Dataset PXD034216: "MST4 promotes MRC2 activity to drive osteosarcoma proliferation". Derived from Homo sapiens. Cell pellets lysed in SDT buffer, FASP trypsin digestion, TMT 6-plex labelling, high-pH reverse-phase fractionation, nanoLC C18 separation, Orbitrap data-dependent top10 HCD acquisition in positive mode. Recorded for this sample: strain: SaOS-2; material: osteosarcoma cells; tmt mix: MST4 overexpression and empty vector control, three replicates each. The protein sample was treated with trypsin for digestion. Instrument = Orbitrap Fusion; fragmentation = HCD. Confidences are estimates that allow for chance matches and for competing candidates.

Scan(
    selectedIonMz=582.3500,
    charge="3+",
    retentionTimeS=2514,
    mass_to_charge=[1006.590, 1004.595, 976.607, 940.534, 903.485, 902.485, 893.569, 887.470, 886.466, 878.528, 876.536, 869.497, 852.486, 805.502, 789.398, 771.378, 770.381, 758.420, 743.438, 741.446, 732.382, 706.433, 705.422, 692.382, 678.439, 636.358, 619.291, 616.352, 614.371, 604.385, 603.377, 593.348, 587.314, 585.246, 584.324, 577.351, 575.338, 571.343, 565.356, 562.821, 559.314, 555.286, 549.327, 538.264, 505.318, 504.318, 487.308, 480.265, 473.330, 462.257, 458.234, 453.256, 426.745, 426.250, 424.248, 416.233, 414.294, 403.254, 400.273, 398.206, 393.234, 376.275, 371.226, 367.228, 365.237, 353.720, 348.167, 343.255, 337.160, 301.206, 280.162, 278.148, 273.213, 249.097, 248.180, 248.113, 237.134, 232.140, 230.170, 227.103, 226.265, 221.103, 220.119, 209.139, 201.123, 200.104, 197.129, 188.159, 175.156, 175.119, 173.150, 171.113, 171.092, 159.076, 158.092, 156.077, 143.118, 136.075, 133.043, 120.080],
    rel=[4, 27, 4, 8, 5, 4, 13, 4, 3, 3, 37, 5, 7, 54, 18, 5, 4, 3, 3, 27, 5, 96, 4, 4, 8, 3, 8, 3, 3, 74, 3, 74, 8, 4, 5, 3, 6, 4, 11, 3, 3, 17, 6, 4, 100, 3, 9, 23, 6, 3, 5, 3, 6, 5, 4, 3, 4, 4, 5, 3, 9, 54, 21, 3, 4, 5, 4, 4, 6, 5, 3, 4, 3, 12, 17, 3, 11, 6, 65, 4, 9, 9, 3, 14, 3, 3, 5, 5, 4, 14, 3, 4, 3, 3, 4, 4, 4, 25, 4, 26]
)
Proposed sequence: (tmt)-YSLIVAQHVEK(tmt) (confidence 99%)
Chemical formula: C75[13C]8H135N17[15N]2O21 | Calculated monoisotopic mass: 1744.0289 Da | Mass error: -0.4 ppm | Intensity explained: 68% | Protein's organism: Homo sapiens | Observed mass: 1744.028 Da | Residues the ladder does not order: none
Fragment ions: 136.075 Imm-Y, 143.118 VA-CO internal, 171.113 VA internal, 200.104 AQ internal, 201.123 SL internal, 209.139 HV-CO internal, 230.170 tag ion, 237.134 HV internal, 337.160 AQH internal, 365.237 a1, 371.226 y4^2, 376.275 y1, 393.234 b1, 426.250 y5-H2O^2, 426.745 y5-NH3^2, 462.257 b2-H2O, 480.265 b2, 487.308 y2-H2O, 505.318 y2, 562.821 b8-NH3^2, 565.356 a3, 575.338 b3-H2O, 593.348 b3, 604.385 y3, 678.439 a4, 706.433 b4, 741.446 y4, 805.502 b5, 869.497 y5, 876.536 b6, 940.534 y6, 976.607 a7, 1004.595 b7